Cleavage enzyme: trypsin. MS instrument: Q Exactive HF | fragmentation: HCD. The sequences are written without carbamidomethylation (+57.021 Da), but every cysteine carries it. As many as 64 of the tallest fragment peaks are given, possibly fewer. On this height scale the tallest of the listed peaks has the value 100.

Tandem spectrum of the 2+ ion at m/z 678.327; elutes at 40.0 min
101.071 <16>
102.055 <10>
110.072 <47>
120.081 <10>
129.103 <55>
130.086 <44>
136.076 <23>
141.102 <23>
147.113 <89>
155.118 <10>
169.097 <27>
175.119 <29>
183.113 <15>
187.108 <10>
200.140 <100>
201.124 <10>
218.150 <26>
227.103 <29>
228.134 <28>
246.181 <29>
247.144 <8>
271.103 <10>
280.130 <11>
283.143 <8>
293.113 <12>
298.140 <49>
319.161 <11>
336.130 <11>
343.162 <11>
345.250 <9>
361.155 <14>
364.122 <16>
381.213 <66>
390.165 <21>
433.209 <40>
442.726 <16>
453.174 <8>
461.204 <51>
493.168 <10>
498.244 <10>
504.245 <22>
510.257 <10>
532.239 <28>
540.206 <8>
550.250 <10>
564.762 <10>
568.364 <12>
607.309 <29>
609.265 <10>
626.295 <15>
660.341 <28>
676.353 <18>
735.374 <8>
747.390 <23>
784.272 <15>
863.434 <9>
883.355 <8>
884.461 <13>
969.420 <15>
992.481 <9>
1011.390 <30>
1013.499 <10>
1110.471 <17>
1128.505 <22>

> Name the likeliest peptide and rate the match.
NIDEHASEDVVK
Confidence: almost certain, 99%
Alternatives: nothing close

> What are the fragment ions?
{"y1 +K": 147.11, "y2 +V": 246.18, "y3 +V": 345.25, "y6 +SED": 676.35, "y7 +A": 747.39, "y8++ +H": 442.73, "y9 +E": 1013.50, "y10++ +D": 564.76, "b2 +NI": 228.13, "b3 +D": 343.16, "b5 +EH": 609.27, "b10": 1110.47, "y1-H2O": 129.10, "y1-NH3": 130.09, "y9-H2O++": 498.24, "a2": 200.14, "int. DEHA": 453.17, "imm(E)": 102.06, "imm(H)": 110.07}

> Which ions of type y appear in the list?
y1, y2, y3, y6, y7, y8, y9 and y10.

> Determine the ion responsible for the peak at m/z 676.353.
The peak at m/z 676.353 comes from y6, that is, the last 6 residues (SEDVVK), charge 1+.